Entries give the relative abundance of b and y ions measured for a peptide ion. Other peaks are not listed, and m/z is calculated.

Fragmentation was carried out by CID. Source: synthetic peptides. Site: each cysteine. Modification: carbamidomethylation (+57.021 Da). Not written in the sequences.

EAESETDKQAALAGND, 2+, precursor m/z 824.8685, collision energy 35
- 248.088 [4] = y2
- 305.109 [15] = y3
- 330.130 [3] = b3
- 376.146 [48] = y4
- 417.162 [2] = b4
- 444.233 [2] = y9^2
- 489.230 [34] = y5
- 501.746 [1] = y10^2
- 545.238 [3] = b10^2
- 546.204 [5] = b5
- 560.267 [23] = y6
- 580.757 [4] = b11^2
- 616.791 [11] = y12^2
- 631.305 [11] = y7
- 637.299 [30] = b12^2
- 647.252 [4] = b6
- 660.307 [4] = y13^2
- 672.818 [59] = b13^2
- 701.328 [20] = b14^2
- 724.829 [4] = y14^2
- 758.350 [68] = b15^2
- 759.363 [24] = y8
- 760.347 [15] = y15^2
- 762.279 [8] = b7
- 887.458 [5] = y9
- 890.374 [7] = b8
- 1002.485 [8] = y10
- 1018.432 [14] = b9
- 1089.469 [35] = b10
- 1103.533 [10] = y11
- 1160.507 [58] = b11
- 1232.575 [3] = y12
- 1273.591 [100] = b12
- 1319.607 [5] = y13
- 1344.628 [50] = b13
- 1401.649 [11] = b14

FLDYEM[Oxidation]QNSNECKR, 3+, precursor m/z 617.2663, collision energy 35
- 261.160 [5] = b2
- 376.187 [3] = b3
- 592.287 [4] = y4
- 656.274 [4] = y10^2
- 737.806 [15] = y11^2
- 795.320 [100] = y12^2
- 851.862 [8] = y13^2

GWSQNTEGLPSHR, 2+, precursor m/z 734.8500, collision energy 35
- 244.108 [3] = b2
- 312.178 [3] = y2
- 331.140 [1] = b3
- 399.210 [3] = y3
- 496.263 [100] = y4
- 505.754 [1] = y9^2
- 569.784 [3] = y10^2
- 573.242 [2] = b5
- 609.347 [7] = y5
- 613.300 [29] = y11^2
- 666.368 [30] = y6
- 674.289 [2] = b6
- 706.339 [7] = y12^2
- 795.411 [14] = y7
- 803.332 [2] = b7
- 896.458 [13] = y8
- 973.437 [17] = b9
- 1010.501 [14] = y9
- 1070.490 [1] = b10
- 1138.560 [3] = y10
- 1225.592 [5] = y11
- 1294.581 [7] = b12